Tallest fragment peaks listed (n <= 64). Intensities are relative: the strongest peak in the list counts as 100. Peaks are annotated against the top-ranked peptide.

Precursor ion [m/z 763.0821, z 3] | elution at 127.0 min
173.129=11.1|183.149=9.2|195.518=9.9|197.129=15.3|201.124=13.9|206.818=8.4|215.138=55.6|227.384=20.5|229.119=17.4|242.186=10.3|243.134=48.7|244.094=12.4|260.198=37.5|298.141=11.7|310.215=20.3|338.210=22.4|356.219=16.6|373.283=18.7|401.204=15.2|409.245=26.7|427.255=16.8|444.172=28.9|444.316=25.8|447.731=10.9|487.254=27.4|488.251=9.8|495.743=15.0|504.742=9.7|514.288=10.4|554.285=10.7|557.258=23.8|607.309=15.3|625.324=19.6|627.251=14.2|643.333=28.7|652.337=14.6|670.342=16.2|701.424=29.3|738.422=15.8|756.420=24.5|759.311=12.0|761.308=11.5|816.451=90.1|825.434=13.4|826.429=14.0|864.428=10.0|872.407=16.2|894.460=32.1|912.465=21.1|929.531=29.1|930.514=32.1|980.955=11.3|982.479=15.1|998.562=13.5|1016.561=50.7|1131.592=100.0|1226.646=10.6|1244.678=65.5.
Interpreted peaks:
m/z 173.13: internal LS-CO
m/z 201.12: internal LS
m/z 215.14: a2
m/z 229.12: internal ID
m/z 242.19: y2-H2O
m/z 243.13: b2
m/z 244.09: internal DQ
m/z 260.20: y2
m/z 338.21: b3-H2O
m/z 356.22: b3
m/z 373.28: y3
m/z 401.20: internal IASE
m/z 409.25: b4-H2O
m/z 427.26: b4
m/z 444.17: internal DQEA
m/z 444.32: y4
m/z 514.29: b5
m/z 625.32: b6-H2O
m/z 643.33: b6
m/z 701.42: y6
m/z 756.42: b7
m/z 816.45: y7
m/z 825.43: b8-H2O
m/z 912.47: b9-H2O
m/z 929.53: y8
m/z 998.56: y9-H2O
m/z 1016.56: y9
m/z 1131.59: y10
m/z 1244.68: y11
Candidate sequences:
1) ELIASELSSIIDSLDQEAILK (prob. 0.99)
Calculated monoisotopic mass: 2286.2206 Da
Explained intensity: 66%
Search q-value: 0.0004
Order not shown by the fragments: E1-L2, S8-I10, Q16-E17, L20-K21

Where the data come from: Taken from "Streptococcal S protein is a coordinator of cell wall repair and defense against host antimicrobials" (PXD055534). Origin (species): Streptococcus pneumoniae D39. Conditions of this sample: strain: D39; material: cell lysate; medium: C+Y medium; time: exponential phase (OD600 0.2); extract: GFP-Trap pull-down. Peptides were produced with trypsin as the protease. The measurements were made on Orbitrap Exploris 480.